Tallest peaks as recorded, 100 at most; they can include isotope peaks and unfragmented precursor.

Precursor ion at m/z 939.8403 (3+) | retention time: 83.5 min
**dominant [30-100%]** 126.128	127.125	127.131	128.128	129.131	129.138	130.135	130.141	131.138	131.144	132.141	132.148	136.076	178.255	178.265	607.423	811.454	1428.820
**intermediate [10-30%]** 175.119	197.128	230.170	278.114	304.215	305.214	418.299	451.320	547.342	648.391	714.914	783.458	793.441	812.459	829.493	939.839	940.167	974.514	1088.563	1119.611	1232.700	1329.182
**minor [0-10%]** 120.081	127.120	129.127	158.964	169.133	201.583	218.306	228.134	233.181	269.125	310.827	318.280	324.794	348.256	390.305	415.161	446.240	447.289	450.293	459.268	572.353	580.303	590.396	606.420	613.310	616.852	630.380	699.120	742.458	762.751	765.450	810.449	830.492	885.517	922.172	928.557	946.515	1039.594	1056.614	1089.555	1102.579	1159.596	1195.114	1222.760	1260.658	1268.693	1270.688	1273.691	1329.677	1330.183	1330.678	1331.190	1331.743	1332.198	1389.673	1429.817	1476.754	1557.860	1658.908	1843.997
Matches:
1) (+304.21)-LETYYNATEPVISFYDK(+304.21)R (secure)
Modifications: a TMTpro tag on the N-terminus and a TMTpro tag on K17 | Theoretical neutral mass: 2816.4882 Da | Bond coverage: 14 of 17 | From protein: Adenylate kinase isoenzyme 1 (Ak1, Q9R0Y5) | Taxon: Mus musculus | Measured neutral mass: 2816.499 Da
Fragment ions: 120.081: imm. F, 126.128: reporter ion, 127.120: reporter ion, 127.125: reporter ion, 127.131: reporter ion, 128.128: reporter ion, 129.127: reporter ion, 129.131: reporter ion, 129.138: reporter ion, 130.135: reporter ion, 130.141: reporter ion, 131.138: reporter ion, 131.144: reporter ion, 132.141: reporter ion, 132.148: reporter ion, 136.076: imm. Y, 169.133: int(PV-CO), 175.119: y1, 197.128: int(PV), 278.114: int(YN), 304.215: y2++, 305.214: tag ion, 390.305: a1, 418.299: b1, 547.342: b2, 590.396: y2-NH3, 607.423: y2, 616.852: y7++, 630.380: b3-H2O, 648.391: b3, 714.914: y9++, 783.458: a4, 793.441: b4-H2O, 811.454: b4, 812.459: b4 13C, 885.517: y4, 939.839: precursor+++, 940.167: precursor+++ 13C, 946.515: a5, 974.514: b5, 1088.563: b6, 1102.579: y6-NH3, 1119.611: y6, 1159.596: b7, 1232.700: y7, 1428.820: y9, 1429.817: y9 13C, 1557.860: y10, 1658.908: y11, 1843.997: y13

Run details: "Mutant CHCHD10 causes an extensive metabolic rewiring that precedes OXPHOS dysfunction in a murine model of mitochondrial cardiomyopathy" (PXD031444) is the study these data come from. Derived from Mus musculus. The protein sample was treated with trypsin for digestion. Precursors were fragmented using HCD; instrument: Orbitrap Fusion Lumos.